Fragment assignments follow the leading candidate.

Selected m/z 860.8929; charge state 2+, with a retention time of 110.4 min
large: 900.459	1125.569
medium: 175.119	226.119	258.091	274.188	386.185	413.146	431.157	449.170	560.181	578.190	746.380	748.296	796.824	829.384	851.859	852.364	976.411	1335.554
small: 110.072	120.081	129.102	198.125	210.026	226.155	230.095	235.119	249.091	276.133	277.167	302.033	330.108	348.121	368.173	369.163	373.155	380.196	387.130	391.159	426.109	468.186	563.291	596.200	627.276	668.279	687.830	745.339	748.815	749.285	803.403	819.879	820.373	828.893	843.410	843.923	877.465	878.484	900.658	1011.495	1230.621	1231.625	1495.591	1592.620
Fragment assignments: {"y1+": 175.12, "y2+": 274.19, "y6+": 746.38, "y7+": 803.40, "y8+": 900.46, "y10+": 1125.57, "y10++": 563.29, "b2+": 348.12, "b3+": 449.17, "b4+": 596.20, "y9-NH3+": 1011.50, "b2-H2O+": 330.11, "b3-H2O+": 431.16, "b4-H2O+": 578.19, "p-NH3++": 852.36, "internal PQ-CO": 198.13, "internal PQ": 226.12, "internal TM[Oxidation]": 249.09, "internal M[Oxidation]PQ": 373.16, "internal PQPG": 380.20, "internal PGPPYD": 627.28}
Top hit: EW[Dioxidation]TM[Oxidation]PQPGPPYDVR
Chance of being right: 90%
Molecular formula: C76H109N19O25S
Calculated mass: 1719.7563 Da
Intensity explained: 54%
Neutral mass: 1719.771 Da
Residues whose order the peaks leave open: E1-W2, P5-Q6, P9-D12

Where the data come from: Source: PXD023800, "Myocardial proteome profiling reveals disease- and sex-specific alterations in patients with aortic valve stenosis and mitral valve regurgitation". organism=Homo sapiens. Sample conditions: run type: pooled QC; method: Q Exactive HF-X, label-free data-dependent acquisition, unfractionated. Protease for the digest: trypsin. The fragments were produced by HCD.